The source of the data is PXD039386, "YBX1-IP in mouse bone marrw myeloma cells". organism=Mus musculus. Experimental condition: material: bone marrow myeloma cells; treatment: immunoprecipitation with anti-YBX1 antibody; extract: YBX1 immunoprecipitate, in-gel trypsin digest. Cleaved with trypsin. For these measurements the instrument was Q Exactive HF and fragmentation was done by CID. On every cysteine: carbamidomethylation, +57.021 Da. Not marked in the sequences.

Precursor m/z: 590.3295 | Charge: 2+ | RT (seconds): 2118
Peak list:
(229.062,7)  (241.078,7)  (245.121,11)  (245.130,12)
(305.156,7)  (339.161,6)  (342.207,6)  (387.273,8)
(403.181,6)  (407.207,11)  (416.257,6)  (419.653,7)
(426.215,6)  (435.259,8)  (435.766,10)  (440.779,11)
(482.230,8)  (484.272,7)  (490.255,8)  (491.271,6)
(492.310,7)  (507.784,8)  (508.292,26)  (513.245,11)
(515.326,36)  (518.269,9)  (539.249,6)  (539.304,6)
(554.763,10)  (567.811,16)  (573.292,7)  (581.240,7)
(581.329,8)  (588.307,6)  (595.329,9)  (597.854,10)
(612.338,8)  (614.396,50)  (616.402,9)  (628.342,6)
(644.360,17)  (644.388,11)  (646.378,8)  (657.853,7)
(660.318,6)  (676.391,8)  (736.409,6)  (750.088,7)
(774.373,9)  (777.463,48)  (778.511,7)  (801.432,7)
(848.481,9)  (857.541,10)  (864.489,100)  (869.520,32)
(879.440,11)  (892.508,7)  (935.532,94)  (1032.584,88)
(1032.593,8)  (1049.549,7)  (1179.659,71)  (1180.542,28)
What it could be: {"FPASYVQVIR": "99%"}
Calculated monoisotopic mass: 1178.6448 Da | Share of listed intensity explained: 54% | Bonds covered: 7 of 9 | From protein: Sorting nexin-18 (Snx18, Q91ZR2) | Species: Mus musculus | Neutral mass: 1178.644 Da | Cleavage: one end was not made by the enzyme
Assigned peaks: 387.273 -> y(3) | 515.326 -> y(4) | 614.396 -> y(5) | 777.463 -> y(6) | 864.489 -> y(7) | 935.532 -> y(8) | 1032.584 -> y(9) | 245.130 -> b(2) | 507.784 -> y(9)-18(2+) | 508.292 -> y(9)-17(2+) | 581.329 -> prec-18(2+) | 1179.659 -> prec